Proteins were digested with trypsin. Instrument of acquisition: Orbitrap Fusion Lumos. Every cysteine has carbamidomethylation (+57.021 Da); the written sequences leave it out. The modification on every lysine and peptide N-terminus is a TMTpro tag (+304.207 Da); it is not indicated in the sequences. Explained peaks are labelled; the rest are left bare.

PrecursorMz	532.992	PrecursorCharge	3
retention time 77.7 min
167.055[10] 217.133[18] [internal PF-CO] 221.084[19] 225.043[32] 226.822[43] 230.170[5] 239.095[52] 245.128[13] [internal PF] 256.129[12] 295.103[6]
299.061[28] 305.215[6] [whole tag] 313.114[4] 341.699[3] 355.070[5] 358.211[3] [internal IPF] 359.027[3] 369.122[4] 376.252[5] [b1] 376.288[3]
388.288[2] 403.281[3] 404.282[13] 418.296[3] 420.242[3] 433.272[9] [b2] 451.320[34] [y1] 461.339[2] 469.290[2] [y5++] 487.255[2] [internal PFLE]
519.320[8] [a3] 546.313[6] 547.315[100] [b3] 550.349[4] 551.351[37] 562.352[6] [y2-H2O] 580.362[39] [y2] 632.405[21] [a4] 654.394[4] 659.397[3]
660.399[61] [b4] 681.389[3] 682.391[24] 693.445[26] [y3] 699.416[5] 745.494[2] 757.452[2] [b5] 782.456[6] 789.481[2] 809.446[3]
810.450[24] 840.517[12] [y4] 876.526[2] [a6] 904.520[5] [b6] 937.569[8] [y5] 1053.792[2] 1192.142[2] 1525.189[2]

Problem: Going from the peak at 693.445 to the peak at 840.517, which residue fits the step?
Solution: Measured gap 147.072 versus residue mass 147.068: a match to phenylalanine (F).

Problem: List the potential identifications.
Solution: AGNIPFLEK
Probability correct: 0.99
Other contenders: none in contention

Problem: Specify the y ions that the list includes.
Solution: y1, y2, y3, y4 and y5.